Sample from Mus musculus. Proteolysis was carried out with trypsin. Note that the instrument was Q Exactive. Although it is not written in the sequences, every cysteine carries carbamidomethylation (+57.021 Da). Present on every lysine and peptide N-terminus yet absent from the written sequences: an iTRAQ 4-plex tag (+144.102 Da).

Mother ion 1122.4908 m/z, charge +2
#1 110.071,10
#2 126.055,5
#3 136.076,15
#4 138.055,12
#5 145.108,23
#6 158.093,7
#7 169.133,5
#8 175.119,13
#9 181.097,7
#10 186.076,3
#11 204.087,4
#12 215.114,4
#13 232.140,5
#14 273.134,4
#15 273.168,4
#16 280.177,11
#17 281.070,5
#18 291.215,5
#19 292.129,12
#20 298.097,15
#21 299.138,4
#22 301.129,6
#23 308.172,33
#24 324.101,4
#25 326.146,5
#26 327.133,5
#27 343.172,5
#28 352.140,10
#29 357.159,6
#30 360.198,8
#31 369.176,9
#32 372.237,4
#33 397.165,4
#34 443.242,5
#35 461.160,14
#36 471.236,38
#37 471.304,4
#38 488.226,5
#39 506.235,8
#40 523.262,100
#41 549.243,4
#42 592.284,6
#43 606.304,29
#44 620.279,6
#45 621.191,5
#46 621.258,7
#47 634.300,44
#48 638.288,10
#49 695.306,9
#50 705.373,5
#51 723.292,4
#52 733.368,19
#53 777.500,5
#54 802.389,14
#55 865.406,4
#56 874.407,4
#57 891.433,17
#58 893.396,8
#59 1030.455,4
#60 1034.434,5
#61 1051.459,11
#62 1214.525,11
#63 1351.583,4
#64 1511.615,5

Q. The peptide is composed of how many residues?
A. 16 residues in total.

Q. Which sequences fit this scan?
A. YYYVCHYCPVGN(+0.98)YQGR [high]

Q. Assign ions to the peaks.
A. 110.071: immonium H, 136.076: immonium Y, 145.108: cleaved tag, 158.093: y1-17, 175.119: y1, 215.114: y2-17, 232.140: y2, 273.134: int. HY-28, 280.177: a1, 292.129: int. YQ, 298.097: int. CH, 299.138: int. YY-28, 301.129: int. HY, 308.172: b1, 324.101: int. YC, 327.133: int. YY, 343.172: y3-17, 357.159: int. CPV, 360.198: y3, 369.176: int. PVGN(+0.98), 397.165: int. VCH, 443.242: a2, 461.160: int. CHY, 471.236: b2, 506.235: y4-17, 523.262: y4, 606.304: a3, 621.191: int. CHYC, 621.258: y5-17, 634.300: b3, 638.288: y5, 695.306: y6, 705.373: a4, 733.368: b4, 865.406: a5, 874.407: y8-17, 891.433: y8, 893.396: b5, 1030.455: b6, 1034.434: y9-17, 1051.459: y9, 1214.525: y10, 1351.583: y11, 1511.615: y12

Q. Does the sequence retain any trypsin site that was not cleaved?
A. None.

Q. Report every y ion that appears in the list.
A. y1, y2, y3, y4, y5, y6, y8, y9, y10, y11 and y12.